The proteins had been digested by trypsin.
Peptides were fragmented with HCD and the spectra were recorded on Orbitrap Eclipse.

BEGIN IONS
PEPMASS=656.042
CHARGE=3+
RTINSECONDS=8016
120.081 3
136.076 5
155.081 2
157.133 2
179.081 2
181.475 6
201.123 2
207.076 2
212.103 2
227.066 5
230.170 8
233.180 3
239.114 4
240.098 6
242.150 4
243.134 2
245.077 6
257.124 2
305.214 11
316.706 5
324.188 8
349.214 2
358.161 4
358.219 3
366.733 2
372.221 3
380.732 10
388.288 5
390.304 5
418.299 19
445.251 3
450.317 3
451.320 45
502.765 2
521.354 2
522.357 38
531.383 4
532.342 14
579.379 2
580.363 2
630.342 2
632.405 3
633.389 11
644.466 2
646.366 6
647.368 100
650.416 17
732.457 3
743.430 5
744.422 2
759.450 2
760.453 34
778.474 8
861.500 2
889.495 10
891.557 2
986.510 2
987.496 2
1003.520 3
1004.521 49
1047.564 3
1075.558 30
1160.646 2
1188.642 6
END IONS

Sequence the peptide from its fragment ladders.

Precursor m/z 656.042, charge 3+, neutral mass 1965.104 Da.

In the y series, reading runs from the C-terminus and begins at water plus a proton (19.018):
y1 451.320: +432.302 = K(+304.21)
y2 522.357: +71.037 = A
y3 650.416: +128.059 = Q
y4 778.474: +128.058 = Q
y5 891.557: +113.083 = L/I
Between the last y ion and the whole peptide (MH+): 1074.55 = an open gap

b ions in order from the N-terminus, measured from a proton (1.007):
b1 418.299: +417.292 = L/I with the terminal +304.21
b2 532.342: +114.043 = N
b3 647.368: +115.026 = D
b4 760.453: +113.085 = L/I
b5 889.495: +129.042 = E
b6 1004.521: +115.026 = D
b7 1075.558: +71.037 = A
b8 1188.642: +113.084 = L/I

Matched to (tmtpro)-LNDLEDALQQAK(tmtpro), 1965.103 Da calc. Note that the steps do not separate L from I.

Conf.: 0.99
Matched peaks:
b3	647.368
b6	1004.521
y1	451.320
y2	522.357
b4	760.453
b7	1075.558
b1	418.299
y3	650.416
b2	532.342
tag ion	305.214
y3-NH3	633.389
b5	889.495
y4	778.474
int(ED)	245.077
b8	1188.642
int(ED-H2O)	227.066
b4-NH3	743.430
a1	390.304
int(LQ)	242.150
int(DLE)	358.161
y3-H2O	632.405
a7	1047.564
a4	732.457
b3-NH3	630.342
int(QQ)	257.124
a8	1160.646
b6-H2O	986.510
b6-NH3	987.496
int(LE)	243.134
a5	861.500
y5	891.557